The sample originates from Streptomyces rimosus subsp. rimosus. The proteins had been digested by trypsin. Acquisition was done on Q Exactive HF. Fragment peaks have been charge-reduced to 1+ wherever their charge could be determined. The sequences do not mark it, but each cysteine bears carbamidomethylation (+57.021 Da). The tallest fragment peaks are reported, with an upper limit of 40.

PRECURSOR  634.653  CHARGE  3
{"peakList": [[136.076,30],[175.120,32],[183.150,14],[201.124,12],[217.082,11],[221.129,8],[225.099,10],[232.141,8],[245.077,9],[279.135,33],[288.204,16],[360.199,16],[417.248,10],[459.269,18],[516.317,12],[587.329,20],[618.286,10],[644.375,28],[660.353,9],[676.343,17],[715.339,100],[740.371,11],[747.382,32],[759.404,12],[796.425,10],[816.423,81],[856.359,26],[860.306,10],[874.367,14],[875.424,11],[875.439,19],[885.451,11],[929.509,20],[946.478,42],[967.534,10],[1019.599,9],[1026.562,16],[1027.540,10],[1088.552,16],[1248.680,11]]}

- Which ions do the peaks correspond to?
  175.120 [y1]; 618.286 [y6]; 715.339 [y7]; 885.451 [y9]; 676.343 [b6]; 747.382 [b7]; 875.439 [b8]; 946.478 [b9]; 1088.552 [b11]

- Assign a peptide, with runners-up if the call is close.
  RVDSFAAQAAAVPGGEAER
How sure: 0.99
Alternative assignments: n/a

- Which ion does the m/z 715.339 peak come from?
  Peak m/z 715.339 -> y7: the last 7 residues (PGGEAER), charge 1+.

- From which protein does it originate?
  NADH-quinone oxidoreductase subunit N (nuoN1, A0ABY3Z5N1), residues 133 to 151.

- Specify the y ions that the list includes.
  y1, y6, y7 and y9.

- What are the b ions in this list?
  b6, b7, b8, b9 and b11.